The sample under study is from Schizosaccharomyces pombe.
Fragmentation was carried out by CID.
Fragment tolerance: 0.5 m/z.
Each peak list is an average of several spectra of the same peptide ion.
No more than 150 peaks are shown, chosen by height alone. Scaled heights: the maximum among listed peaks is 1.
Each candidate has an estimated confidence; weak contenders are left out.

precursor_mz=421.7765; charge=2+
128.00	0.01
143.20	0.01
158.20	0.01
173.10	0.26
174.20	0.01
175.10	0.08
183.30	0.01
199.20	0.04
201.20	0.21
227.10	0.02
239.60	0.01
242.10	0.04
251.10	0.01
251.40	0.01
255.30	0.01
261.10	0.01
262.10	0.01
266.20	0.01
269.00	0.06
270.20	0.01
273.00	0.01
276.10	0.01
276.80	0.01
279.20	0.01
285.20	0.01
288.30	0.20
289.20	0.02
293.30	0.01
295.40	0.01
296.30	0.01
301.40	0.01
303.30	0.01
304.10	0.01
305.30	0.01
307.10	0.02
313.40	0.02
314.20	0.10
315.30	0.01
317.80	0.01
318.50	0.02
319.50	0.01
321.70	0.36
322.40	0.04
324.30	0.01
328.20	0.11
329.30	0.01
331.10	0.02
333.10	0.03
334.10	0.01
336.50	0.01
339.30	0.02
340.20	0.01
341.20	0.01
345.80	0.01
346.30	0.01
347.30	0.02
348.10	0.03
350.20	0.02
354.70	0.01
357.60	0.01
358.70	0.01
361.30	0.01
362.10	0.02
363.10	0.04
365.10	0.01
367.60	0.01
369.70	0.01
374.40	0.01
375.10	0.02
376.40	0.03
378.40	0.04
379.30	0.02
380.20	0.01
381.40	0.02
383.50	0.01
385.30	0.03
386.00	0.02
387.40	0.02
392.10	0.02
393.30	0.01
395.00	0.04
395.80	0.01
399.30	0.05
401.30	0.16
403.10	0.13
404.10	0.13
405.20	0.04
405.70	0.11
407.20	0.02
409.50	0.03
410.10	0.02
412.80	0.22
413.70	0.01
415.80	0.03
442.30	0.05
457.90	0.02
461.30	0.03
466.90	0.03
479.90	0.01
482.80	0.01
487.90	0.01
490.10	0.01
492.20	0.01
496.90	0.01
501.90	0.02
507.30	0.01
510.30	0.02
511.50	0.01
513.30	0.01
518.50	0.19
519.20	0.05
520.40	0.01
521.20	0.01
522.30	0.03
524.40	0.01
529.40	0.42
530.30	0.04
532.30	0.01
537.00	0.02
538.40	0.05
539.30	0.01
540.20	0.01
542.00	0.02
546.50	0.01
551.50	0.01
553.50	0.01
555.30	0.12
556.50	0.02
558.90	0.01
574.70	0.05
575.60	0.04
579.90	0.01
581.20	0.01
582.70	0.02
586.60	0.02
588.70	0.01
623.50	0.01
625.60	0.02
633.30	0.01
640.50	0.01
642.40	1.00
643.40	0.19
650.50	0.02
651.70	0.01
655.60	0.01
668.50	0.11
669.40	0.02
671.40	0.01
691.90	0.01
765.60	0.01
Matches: {"SLLQLIR": 0.60, "SLIQILR": 0.40}
The sequence fits with Ile and with Leu.
Fragment matches (first sequence):
m/z 175.10: y(1)
m/z 288.30: y(2)
m/z 401.30: y(3)
m/z 529.40: y(4)
m/z 642.40: y(5)
m/z 321.70: y(5)++
m/z 201.20: b(2)
m/z 314.20: b(3)
m/z 442.30: b(4)
m/z 555.30: b(5)
m/z 668.50: b(6)
m/z 538.40: b(5)-NH3
m/z 650.50: b(6)-H2O
m/z 173.10: a(2)
m/z 412.80: parent-H2O++
m/z 530.30: y(4) 13C
m/z 539.30: b(5)-NH3 13C
m/z 643.40: y(5) 13C
m/z 669.40: b(6) 13C